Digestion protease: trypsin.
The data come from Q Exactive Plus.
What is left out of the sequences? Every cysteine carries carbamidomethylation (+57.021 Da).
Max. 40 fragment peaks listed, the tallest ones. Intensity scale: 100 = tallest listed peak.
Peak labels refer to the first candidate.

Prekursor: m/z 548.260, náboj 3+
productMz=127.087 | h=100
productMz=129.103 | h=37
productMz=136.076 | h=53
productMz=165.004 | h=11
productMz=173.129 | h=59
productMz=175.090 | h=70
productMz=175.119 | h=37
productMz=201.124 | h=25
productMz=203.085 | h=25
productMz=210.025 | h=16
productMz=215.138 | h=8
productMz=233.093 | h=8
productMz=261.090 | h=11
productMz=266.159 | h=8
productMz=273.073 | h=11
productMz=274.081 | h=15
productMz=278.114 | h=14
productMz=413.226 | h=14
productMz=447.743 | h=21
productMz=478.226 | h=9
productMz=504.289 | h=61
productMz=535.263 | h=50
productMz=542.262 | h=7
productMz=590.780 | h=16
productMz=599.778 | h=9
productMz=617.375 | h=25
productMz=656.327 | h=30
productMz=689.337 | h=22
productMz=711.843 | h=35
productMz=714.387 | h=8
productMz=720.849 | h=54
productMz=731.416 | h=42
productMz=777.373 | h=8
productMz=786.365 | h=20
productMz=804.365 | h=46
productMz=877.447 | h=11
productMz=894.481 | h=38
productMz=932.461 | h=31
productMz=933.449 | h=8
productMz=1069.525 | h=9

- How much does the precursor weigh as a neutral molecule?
  The calculation (m/z − 1.00728) × 3 returns 1641.758 Da.

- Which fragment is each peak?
  y1 +R at 175.119; y3 +TH at 413.226; y5 +FE at 689.337; y6 +D at 804.365; y7 +K at 932.461; y8 +H at 1069.525; y8^2 at 535.263; y9^2 +E at 599.778; y10^2 +L at 656.327; y11^2 +E at 720.849; y12^2 +M at 786.365; b2 +AM at 203.085; y9-H2O^2 at 590.780; y11-H2O^2 at 711.843; a2 at 175.090; ME internal at 261.090; HK internal at 266.159

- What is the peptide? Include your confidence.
  AMELEHKDFETHR
Probability correct: 0.99
Further peaks fit a co-eluting peptide: SLYNLGGSKR/2 at m/z 547.80, with b2 at 201.124; b4 at 478.226; y5 at 504.289; y6 at 617.375; y7 at 731.416; y8 at 894.481